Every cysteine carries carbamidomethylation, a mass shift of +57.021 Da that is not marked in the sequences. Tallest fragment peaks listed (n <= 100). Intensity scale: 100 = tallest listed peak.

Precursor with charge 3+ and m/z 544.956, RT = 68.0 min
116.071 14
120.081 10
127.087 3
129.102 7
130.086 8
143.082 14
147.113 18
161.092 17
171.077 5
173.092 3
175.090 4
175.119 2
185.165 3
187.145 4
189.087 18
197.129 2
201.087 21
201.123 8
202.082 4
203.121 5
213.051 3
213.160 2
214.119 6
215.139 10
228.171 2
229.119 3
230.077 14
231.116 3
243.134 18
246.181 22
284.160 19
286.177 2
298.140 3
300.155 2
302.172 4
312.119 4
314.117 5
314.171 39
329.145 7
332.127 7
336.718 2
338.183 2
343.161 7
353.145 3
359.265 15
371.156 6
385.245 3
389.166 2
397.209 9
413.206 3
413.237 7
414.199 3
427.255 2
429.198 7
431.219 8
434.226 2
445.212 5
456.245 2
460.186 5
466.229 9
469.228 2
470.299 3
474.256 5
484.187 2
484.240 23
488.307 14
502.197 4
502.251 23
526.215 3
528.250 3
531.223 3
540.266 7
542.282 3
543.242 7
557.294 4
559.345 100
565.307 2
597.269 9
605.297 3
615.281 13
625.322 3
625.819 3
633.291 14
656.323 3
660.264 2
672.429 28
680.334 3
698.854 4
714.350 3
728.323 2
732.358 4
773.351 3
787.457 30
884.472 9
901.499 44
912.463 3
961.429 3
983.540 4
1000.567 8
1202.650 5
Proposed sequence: STIEAMVNDIAEIVK, secure, 99%
Theoretical neutral mass: 1631.8440 Da | Share of listed intensity explained: 80% | Cleavages seen: 13 of 14 | Protein: Uridylate kinase (pyrH, Q0KA18) | Position in protein: 27-41 | Neutral mass: 1631.846 Da | Order taken from the database: S1-T2
Explained peaks: 147.113 y1; 246.181 y2; 359.265 y3; 488.307 y4; 559.345 y5; 672.429 y6; 336.718 y6²⁺; 787.457 y7; 901.499 y8; 1000.567 y9; 1202.650 y11; 189.087 b2; 302.172 b3; 431.219 b4; 502.251 b5; 633.291 b6; 732.358 b7; 961.429 b9; 129.102 y1-H2O; 130.086 y1-NH3; 228.171 y2-H2O; 470.299 y4-H2O; 884.472 y8-NH3; 983.540 y9-NH3; 171.077 b2-H2O; 284.160 b3-H2O; 413.206 b4-H2O; 484.240 b5-H2O; 615.281 b6-H2O; 714.350 b7-H2O; 161.092 a2; 474.256 a5; 605.297 a6; 173.092 int EA-CO; 185.165 int IV-CO; 187.145 int TI-CO; 197.129 int TI-H2O; 201.087 int EA; 201.123 int DI-CO; 202.082 int ND-CO; 203.121 int MV-CO; 213.160 int IV; 214.119 int VN; 215.139 int TI; 229.119 int DI; 230.077 int ND; 231.116 int MV; 243.134 int IE; 300.155 int DIA; 314.117 int EAM-H2O; 314.171 int IEA; 329.145 int VND; 332.127 int EAM; 343.161 int NDI; 413.237 int AEIV; 414.199 int NDIA; 427.255 int IAEI; 429.198 int DIAE; 445.212 int IEAM; 460.186 int MVND

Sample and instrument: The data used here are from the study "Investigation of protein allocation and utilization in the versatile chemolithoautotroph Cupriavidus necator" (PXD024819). The sample was sourced from Cupriavidus necator H16. Sample details: strain: H16 (DSM 428); genome: GCA_000009285.2; material: whole cells; setting: chemostat steady state; medium: minimal medium, ammonium limitation (fructose carbon source); dilution rate: 0.20 per hour. Cleavage enzyme: trypsin. Precursors were fragmented using HCD; instrument: Q Exactive HF.